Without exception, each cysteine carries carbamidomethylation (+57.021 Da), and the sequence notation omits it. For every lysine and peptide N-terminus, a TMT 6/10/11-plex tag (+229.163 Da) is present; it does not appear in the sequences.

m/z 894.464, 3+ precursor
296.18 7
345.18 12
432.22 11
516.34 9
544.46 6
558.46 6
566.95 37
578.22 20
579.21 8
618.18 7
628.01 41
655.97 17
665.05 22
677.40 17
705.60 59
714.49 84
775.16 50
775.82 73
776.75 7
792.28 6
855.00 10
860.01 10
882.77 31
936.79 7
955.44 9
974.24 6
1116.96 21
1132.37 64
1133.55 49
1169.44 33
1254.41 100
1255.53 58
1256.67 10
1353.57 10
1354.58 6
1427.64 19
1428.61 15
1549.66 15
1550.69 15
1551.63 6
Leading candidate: QGYPANNGTPVVPTTYSSSVSGIR
Chance of being right: 0.99
PTMs: only the fixed ones; Intensity explained: 77%; Order not fixed by the main ion series: Q1-Y3, P4-N7, P10-V11, P13-T15, S19-V20, G22-R24
Assignments: 345.18 is y3 | 432.22 is y4 | 618.18 is y6 | 792.28 is y8 | 955.44 is y9 | 628.01 is y12++ | 1353.57 is y13 | 677.40 is y13++ | 1549.66 is y15 | 775.82 is y15++ | 578.22 is b3 | 974.24 is b7 | 516.34 is b8++ | 1132.37 is b9 | 566.95 is b9++ | 665.05 is b11++ | 1427.64 is b12 | 714.49 is b12++ | 1169.44 is b21++ | 705.60 is b12-H2O++ or y7 | 1116.96 is b20-H2O++ or b20-NH3++ | 1254.41 is y12 or b23++ | 579.21 is b3 isotope | 1133.55 is b9 isotope | 1354.58 is y13 isotope | 1428.61 is b12 isotope | 1550.69 is y15 isotope

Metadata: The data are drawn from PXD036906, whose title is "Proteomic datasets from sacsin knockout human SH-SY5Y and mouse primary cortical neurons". The sample was sourced from Mus musculus. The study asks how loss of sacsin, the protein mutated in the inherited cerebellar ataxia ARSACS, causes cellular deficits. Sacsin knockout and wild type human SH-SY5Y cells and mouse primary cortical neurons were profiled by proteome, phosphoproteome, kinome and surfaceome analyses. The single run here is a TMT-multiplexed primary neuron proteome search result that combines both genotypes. The peptides come from proteins digested with trypsin. Precursors were fragmented using CID. The fragment scans are low resolution (about ±0.5 m/z).